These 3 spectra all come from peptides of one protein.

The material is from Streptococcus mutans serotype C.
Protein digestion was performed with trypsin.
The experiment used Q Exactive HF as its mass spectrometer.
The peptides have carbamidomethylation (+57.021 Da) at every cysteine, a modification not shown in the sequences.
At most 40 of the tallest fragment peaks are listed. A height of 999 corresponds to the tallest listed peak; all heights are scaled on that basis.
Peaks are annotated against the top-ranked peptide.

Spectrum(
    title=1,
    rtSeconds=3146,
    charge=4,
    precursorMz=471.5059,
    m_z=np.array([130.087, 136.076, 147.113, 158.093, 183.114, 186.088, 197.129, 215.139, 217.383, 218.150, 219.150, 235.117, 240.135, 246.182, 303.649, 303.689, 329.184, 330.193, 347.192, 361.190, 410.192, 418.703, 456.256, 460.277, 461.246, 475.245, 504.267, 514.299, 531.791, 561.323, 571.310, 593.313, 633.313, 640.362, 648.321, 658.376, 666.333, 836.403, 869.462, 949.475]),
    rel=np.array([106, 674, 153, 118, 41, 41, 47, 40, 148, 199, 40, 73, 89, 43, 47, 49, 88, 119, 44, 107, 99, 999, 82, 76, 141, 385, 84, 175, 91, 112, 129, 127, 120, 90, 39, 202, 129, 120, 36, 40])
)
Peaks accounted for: 147.113 = y1 | 218.150 = y2 | 347.192 = y3 | 460.277 = y4 | 561.323 = y5 | 658.376 = y6 | 456.256 = b4 | 593.313 = b5 | 361.190 = b6++ | 836.403 = b7 | 418.703 = b7++ | 949.475 = b8 | 475.245 = b8++ | 531.791 = b9++ | 130.087 = y1-NH3 | 329.184 = y3-H2O | 640.362 = y6-H2O | 410.192 = b7-NH3++ | 197.129 = internal TL-H2O | 215.139 = internal TL | 136.076 = immonium Y
Plausible peptides:
1) ARIDHQDLLYPTLEAK: 99%

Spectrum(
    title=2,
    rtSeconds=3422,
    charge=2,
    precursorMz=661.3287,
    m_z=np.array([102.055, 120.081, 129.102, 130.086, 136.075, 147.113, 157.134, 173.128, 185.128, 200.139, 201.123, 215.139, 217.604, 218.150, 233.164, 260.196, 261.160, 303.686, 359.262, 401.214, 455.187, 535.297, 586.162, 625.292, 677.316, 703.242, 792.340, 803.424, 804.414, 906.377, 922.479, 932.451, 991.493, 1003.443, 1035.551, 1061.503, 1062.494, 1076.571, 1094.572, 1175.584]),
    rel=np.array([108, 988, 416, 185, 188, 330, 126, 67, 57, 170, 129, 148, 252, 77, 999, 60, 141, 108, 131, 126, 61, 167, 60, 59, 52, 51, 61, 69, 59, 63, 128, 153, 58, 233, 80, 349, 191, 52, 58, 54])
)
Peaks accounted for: 147.113 = y1 | 260.196 = y2 | 359.262 = y3 | 803.424 = y7 | 932.451 = y8 | 1061.503 = y9 | 261.160 = b2 | 129.102 = y1-H2O | 130.086 = y1-NH3 | 233.164 = a2 | 102.055 = immonium E | 120.081 = immonium F
Plausible peptides:
1) FIEEDN(+0.98)DVVIK: 90%

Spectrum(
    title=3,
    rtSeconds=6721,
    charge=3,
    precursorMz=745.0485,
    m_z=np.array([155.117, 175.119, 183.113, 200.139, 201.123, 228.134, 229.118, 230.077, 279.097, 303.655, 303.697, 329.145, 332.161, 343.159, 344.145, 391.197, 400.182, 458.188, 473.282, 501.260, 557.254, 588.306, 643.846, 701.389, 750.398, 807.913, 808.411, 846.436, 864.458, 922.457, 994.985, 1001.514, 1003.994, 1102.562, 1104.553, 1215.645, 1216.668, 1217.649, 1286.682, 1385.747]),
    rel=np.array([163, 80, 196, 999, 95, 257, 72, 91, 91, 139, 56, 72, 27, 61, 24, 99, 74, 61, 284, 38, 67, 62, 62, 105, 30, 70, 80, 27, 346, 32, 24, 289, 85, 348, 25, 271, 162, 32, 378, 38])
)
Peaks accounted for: 175.119 = y1 | 473.282 = y4 | 588.306 = y5 | 701.389 = y6 | 864.458 = y7 | 1001.514 = y8 | 501.260 = y8++ | 1102.562 = y9 | 1215.645 = y10 | 1286.682 = y11 | 643.846 = y11++ | 1385.747 = y12 | 750.398 = y13++ | 807.913 = y14++ | 228.134 = b2 | 391.197 = b3 | 846.436 = y7-H2O | 994.985 = y17-NH3++ | 200.139 = a2 | 201.123 = internal DI-CO | 229.118 = internal DI | 230.077 = internal DN | 279.097 = internal YD | 329.145 = internal DNV | 343.159 = internal IDN | 344.145 = internal DID | 400.182 = internal DNVA | 458.188 = internal DIDN | 808.411 = y14++ M+1
Plausible peptides:
1) NLYDIDNVALTHYIDNALR: 99%

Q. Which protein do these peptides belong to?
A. Protein translocase subunit SecA (secA, Q8DSF0).

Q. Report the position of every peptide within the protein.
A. NLYDIDNVALTHYIDNALR (277-295), ARIDHQDLLYPTLEAK (400-415), FIEEDNDVVIK (562-572).

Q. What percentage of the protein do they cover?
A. Coverage by residue: 46 of 839 (5%).